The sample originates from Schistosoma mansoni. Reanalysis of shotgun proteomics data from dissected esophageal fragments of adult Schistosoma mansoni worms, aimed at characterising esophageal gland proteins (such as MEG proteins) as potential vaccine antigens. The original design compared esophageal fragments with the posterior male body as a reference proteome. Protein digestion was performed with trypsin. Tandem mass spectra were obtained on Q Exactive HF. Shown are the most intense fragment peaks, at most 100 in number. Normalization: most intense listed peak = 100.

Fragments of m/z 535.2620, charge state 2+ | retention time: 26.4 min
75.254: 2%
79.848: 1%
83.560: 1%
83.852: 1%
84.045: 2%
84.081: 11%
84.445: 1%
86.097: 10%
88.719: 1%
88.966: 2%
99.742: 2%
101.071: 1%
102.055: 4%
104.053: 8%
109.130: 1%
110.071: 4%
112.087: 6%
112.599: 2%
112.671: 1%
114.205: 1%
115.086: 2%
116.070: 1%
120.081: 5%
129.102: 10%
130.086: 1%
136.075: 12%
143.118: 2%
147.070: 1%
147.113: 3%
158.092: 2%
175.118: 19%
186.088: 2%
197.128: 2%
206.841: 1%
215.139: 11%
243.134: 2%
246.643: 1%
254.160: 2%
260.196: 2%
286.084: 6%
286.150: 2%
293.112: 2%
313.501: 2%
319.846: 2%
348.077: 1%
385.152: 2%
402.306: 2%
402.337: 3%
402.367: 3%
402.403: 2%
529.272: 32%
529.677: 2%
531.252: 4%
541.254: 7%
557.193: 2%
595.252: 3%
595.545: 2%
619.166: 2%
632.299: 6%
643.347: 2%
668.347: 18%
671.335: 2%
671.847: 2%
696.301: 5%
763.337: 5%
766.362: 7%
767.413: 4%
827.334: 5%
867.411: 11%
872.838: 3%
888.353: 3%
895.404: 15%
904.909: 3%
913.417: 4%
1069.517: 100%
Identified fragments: precursor at 1069.517, y4 at 529.272, y1 at 175.118, y5-NH3 at 668.347, b8 at 895.404, a8 at 867.411, b5 at 541.254, b7 at 766.362, b3 at 286.084, imm(R-NH3) at 112.087, y6-NH3 at 767.413, imm(E) at 102.055, y1-NH3 at 158.092, b4 at 385.152, y2-H2O at 286.150, imm(E-H2O) at 84.045, imm(Q) at 101.071
Call: C[Pyro-carbamidomethyl]AAVRPQER
Match confidence: 0.65
Runners-up: none
Observed mass: 1068.509 Da